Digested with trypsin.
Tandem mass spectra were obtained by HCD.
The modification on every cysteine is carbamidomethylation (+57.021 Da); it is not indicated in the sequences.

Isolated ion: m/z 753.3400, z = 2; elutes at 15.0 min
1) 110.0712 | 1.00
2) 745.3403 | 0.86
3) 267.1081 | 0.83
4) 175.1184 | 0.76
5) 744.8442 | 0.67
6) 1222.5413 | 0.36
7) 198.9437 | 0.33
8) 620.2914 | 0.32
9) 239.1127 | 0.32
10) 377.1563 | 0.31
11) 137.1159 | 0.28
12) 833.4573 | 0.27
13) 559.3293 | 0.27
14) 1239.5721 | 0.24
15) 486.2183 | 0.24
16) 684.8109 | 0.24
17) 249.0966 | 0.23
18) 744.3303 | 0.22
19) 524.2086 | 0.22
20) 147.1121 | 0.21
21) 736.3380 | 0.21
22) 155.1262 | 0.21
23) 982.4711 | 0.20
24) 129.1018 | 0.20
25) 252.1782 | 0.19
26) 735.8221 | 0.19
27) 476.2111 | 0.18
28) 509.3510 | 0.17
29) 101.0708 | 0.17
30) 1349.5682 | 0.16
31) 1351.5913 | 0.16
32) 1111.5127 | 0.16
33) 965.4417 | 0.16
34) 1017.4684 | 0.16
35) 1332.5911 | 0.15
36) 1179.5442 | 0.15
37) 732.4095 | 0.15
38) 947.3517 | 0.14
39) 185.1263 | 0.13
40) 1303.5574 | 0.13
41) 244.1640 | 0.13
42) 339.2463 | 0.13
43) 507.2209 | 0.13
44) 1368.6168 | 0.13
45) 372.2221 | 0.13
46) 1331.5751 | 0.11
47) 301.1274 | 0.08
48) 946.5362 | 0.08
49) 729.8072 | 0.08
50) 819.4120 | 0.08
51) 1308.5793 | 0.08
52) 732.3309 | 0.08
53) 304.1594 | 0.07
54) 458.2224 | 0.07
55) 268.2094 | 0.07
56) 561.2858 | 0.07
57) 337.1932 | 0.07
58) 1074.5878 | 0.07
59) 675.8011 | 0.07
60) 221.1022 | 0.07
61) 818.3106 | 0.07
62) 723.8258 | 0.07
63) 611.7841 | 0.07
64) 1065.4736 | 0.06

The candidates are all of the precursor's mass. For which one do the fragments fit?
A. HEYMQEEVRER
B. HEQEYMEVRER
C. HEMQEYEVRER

Candidate B.

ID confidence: very high
Assigned peaks:
| m/z | ion |
|---|---|
| 101.0708 | Q immonium |
| 110.0712 | H immonium |
| 175.1184 | y1 |
| 239.1127 | a2 |
| 249.0966 | b2-H2O |
| 267.1081 | b2 |
| 304.1594 | y2 |
| 377.1563 | b3-H2O |
| 524.2086 | b4 |
| 559.3293 | y4 |
| 611.7841 | y9-NH3^2+ |
| 620.2914 | y9^2+ |
| 675.8011 | y10-H2O^2+ |
| 684.8109 | y10^2+ |
| 744.3303 | precursor-H2O^2+ |
| 818.3106 | b6 |
| 819.4120 | y6 |
| 947.3517 | b7 |
| 965.4417 | y7-NH3 |
| 982.4711 | y7 |
| 1111.5127 | y8 |
| 1222.5413 | y9-NH3 |
| 1239.5721 | y9 |
| 1331.5751 | b10 |
| 1351.5913 | y10-NH3 |
| 1368.6168 | y10 |